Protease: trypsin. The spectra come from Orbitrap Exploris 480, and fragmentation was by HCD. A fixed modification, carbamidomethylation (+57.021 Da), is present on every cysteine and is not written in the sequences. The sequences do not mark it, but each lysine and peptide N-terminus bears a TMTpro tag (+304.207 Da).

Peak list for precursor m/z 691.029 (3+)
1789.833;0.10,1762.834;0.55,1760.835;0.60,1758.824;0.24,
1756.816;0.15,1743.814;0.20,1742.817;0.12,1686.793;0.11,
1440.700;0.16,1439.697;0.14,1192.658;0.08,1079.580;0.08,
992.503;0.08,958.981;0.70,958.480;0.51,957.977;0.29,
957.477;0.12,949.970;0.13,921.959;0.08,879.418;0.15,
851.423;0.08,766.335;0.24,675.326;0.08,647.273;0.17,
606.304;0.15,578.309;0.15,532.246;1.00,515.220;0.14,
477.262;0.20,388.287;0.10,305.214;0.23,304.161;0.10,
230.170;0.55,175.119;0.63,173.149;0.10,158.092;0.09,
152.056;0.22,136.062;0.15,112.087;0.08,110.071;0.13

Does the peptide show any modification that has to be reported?
No, nothing to report.

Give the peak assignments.
- 532.246: y4
- 175.119: y1
- 766.335: b4
- 305.214: tag ion
- 477.262: b2
- 647.273: y5
- 606.304: b3
- 578.309: a3
- 879.418: b5
- 515.220: y4-17
- 304.161: y2
- 158.092: y1-17
- 1079.580: y6
- 851.423: a5
- 992.503: b6
- 1192.658: y7
- 112.087: imm. R-17

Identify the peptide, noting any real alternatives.
GDECILKDNNER, almost certain

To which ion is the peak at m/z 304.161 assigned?
m/z 304.161 is assigned as y2, that is, the last 2 residues (ER), charge 1+.

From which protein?
Desmoplakin (DSP, P15924), residues 479 to 490.

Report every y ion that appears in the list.
y1, y2, y4, y5, y6 and y7.

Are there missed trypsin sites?
1, after K7.